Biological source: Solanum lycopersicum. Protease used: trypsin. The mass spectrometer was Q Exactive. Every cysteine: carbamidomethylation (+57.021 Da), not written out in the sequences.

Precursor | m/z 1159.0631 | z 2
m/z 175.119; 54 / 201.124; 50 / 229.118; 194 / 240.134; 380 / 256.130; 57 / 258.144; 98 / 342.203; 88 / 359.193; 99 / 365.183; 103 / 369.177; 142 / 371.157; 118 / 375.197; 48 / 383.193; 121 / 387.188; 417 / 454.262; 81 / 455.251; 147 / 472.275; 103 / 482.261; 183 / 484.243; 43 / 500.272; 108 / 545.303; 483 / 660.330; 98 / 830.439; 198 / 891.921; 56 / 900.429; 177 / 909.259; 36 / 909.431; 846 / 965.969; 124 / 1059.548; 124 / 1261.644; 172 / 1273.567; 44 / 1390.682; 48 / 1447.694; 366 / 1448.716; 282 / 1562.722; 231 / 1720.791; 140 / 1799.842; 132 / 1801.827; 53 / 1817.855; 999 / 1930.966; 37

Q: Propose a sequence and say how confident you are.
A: GTVELPGTDGETTTQGLDGLAER
Chance of being right: 99%

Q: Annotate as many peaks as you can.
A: y1 (175.12), internal TV (201.12), internal VE (229.12), b3-H2O (240.13), internal PGT (256.13), b3 (258.14), internal VEL (342.20), a4 (359.19), b4-H2O (369.18), internal PGTD (371.16), y3 (375.20), b4 (387.19), a5 (472.28), b5-H2O (482.26), b5 (500.27), y5 (545.30), y6 (660.33), y8 (830.44), y18-H2O^2+ (900.43), y18^2+ (909.43), y19^2+ (965.97), y10 (1059.55), y12 (1261.64), y13 (1390.68), y14 (1447.69), y15 (1562.72), y17 (1720.79), y18-H2O (1799.84), y18 (1817.86), y19 (1930.97)

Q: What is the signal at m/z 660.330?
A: m/z 660.330 = y6; the last 6 residues (DGLAER), charge 1+.

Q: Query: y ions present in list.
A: y1, y3, y5, y6, y8, y10, y12, y13, y14, y15, y17, y18 and y19.

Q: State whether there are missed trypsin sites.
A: None present.

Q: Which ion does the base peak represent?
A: Peak m/z 1817.855 -> y18: the last 18 residues (PGTDGETTTQGLDGLAER), charge 1+.